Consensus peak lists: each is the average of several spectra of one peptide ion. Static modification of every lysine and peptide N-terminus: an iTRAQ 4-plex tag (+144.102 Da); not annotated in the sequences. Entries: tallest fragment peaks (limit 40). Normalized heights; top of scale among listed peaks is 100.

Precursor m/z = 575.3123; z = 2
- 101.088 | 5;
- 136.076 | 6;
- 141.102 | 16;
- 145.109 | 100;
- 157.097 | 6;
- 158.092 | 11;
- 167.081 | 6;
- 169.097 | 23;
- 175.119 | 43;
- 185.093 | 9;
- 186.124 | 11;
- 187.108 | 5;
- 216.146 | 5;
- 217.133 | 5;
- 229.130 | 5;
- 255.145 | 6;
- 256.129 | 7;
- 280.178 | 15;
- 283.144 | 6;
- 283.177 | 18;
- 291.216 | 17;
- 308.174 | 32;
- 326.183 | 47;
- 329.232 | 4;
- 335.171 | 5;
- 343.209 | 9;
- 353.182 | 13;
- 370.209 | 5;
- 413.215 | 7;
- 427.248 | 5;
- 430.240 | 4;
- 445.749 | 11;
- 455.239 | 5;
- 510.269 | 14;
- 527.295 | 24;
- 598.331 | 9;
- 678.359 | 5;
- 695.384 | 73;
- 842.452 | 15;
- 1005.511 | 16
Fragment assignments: immonium Y = 136.076; internal PA-CO = 141.102; intact tag = 145.109; internal PS-CO = 157.097; y1-NH3 = 158.092; internal PS-H2O = 167.081; internal PA = 169.097; y1 = 175.119; internal PS = 185.093; y2-NH3 = 229.130; y5-H2O++ = 255.145; internal APS = 256.129; a1 = 280.178; b1 = 308.174; y3-NH3 = 326.183; y3 = 343.209; internal PAPS = 353.182; y4-NH3 = 413.215; a2 = 427.248; y4 = 430.240; b2 = 455.239; y5-NH3 = 510.269; y5 = 527.295; y6 = 598.331; y7-NH3 = 678.359; y7 = 695.384; y8 = 842.452
Proposed sequence: YFPAPSPAR
Assignment confidence: near certain
Calculated monoisotopic mass: 1148.6100 Da | Bonds covered: 7 of 8 | Protein: Reactive Intermediate Deaminase A, chloroplastic (RIDA, Q94JQ4) | Residues: 157-165 | Residues the ladder does not order: P7-A8

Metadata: The sample comes from Arabidopsis thaliana. Precursor fragmentation: HCD.